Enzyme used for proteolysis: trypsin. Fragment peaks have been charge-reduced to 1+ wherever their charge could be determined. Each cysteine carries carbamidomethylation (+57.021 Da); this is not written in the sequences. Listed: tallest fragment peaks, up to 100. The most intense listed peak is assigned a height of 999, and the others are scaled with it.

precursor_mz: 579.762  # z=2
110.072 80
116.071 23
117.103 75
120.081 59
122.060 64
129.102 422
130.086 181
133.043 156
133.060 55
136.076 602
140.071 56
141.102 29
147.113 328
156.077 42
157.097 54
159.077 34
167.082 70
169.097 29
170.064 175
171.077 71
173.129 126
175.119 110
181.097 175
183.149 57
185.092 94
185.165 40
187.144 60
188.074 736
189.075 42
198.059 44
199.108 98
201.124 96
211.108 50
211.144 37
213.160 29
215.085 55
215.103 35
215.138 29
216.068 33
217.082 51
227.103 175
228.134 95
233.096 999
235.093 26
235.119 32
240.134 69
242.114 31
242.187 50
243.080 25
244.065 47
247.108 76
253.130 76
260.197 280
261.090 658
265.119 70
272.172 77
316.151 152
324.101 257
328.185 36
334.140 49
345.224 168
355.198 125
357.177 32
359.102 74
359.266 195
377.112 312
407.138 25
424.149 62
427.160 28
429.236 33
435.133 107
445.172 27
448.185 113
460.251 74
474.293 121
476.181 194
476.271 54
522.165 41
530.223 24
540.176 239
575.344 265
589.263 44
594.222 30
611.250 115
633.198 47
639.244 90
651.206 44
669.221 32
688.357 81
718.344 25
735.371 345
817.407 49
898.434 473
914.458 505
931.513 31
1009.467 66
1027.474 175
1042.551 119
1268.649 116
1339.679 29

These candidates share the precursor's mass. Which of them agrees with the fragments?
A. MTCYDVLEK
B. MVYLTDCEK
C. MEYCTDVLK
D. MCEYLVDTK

C

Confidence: very high, 99%
Interpreted peaks:
ion	m/z
y1+ +K	147.113
y2+ +L	260.197
y3+ +V	359.266
y4+ +D	474.293
y5+ +T	575.344
y6+ +C	735.371
y7+ +Y	898.434
y8+ +E	1027.474
b2+ +ME	261.090
b3+ +Y	424.149
y1-H2O+	129.102
y1-NH3+	130.086
y2-H2O+	242.187
y6-NH3+	718.344
y8-H2O+	1009.467
b2-H2O+	243.080
a2+	233.096
internal TDV	316.151
internal DVL	328.185
internal CTD-H2O	359.102
internal CTD	377.112
internal TDVL	429.236
internal CTDV	476.181
internal YCTD	540.176
imm C(cam)	133.043
imm Y	136.076